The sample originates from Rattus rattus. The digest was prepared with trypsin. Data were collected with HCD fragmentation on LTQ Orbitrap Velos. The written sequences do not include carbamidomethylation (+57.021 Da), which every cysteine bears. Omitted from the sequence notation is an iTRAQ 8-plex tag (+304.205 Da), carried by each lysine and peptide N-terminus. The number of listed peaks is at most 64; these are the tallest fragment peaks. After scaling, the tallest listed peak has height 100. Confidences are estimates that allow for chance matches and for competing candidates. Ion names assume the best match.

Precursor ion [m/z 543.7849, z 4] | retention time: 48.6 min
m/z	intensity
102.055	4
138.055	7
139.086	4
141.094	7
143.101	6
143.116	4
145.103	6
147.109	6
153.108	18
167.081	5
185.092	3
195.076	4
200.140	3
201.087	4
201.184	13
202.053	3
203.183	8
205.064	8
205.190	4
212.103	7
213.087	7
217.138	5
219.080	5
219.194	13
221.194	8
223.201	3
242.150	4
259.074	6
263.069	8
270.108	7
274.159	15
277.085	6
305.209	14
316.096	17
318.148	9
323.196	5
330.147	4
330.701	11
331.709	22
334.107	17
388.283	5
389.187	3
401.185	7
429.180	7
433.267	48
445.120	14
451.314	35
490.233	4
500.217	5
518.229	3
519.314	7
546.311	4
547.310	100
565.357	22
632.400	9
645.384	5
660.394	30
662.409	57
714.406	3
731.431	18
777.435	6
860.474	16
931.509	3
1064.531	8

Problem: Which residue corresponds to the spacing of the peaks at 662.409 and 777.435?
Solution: For a gap of 115.026, the match is aspartate (D), with residue mass 115.027.

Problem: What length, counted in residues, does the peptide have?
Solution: Peptide length = 14 residues.

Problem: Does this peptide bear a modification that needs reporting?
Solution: Yes, the peptide carries oxidation on M6 and oxidation on M10.

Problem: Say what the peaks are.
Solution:
mz,ion
451.314,y1 +K
565.357,y2 +N
662.409,y3 +P
331.709,y3(2+)
777.435,y4 +D
433.267,b1 +Q
547.310,b2 +N
660.394,b3 +L
731.431,b4 +A
860.474,b5 +E
1064.531,b7 +M(+15.99)G
645.384,y3-17
323.196,y3-17(2+)
931.509,y6-64
714.406,b4-17
519.314,a2
632.400,a3
185.092,internal-DP-28
201.087,internal-AE
205.064,internal-M(+15.99)G
212.103,internal-PN
213.087,internal-DP
219.080,internal-AM(+15.99)
242.150,internal-GLA
259.074,internal-EM(+15.99)-18
263.069,internal-M(+15.99)D
277.085,internal-EM(+15.99)
316.096,internal-EM(+15.99)G-18
318.148,internal-M(+15.99)GL
334.107,internal-EM(+15.99)G
389.187,internal-M(+15.99)GLA
102.055,Imm-E
305.209,whole tag

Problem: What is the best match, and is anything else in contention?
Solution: QNLAEM(+15.99)GLAM(+15.99)DPNK (confident, 99%)